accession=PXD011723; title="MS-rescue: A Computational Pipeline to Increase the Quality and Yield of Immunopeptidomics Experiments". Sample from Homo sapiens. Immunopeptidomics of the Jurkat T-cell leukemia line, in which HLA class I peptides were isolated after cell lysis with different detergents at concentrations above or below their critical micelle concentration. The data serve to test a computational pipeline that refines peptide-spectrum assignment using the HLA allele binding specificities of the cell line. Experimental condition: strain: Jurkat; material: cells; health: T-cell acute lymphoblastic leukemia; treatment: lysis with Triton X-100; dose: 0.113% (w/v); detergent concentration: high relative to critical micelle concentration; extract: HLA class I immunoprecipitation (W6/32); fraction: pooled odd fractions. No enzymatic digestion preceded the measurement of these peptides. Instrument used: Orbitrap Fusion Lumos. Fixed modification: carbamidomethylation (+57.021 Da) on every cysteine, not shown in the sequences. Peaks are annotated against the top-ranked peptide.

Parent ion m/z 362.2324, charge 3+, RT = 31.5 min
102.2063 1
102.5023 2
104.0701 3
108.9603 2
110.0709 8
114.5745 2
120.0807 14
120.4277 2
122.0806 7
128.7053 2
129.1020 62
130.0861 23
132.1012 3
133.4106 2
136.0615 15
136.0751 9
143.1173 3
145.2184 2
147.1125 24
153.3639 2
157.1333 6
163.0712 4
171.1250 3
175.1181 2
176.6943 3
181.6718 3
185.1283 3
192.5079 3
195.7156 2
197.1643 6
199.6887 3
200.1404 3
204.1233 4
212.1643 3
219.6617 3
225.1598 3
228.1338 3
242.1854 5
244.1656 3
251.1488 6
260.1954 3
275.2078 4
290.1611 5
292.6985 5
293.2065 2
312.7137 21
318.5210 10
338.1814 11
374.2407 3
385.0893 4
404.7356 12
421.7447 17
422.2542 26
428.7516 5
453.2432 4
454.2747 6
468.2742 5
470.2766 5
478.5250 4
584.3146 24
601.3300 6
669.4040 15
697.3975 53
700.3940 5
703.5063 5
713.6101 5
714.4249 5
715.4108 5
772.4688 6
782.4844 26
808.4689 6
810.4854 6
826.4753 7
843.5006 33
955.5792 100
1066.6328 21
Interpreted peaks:
y1 147.1125
y2 260.1954
y3 374.2407
y4++ 244.1656
y6 772.4688
y7 843.5006
y7++ 422.2542
b2 242.1854
y1-H2O 129.1020
y1-NH3 130.0861
y7-NH3 826.4753
y8-NH3++ 470.2766
b2-NH3 225.1598
b7-NH3 808.4689
b7-NH3++ 404.7356
Proposed peptides:
- KLAERLNIK, probability 99%
Mods: none; Formula: C48H89N15O13; Cleavages seen: 6 of 8; From protein: DNA-directed RNA polymerase II subunit GRINL1A (POLR2M, P0CAP2); Residues: 331-339; Taxon: Homo sapiens; Neutral mass: 1083.675 Da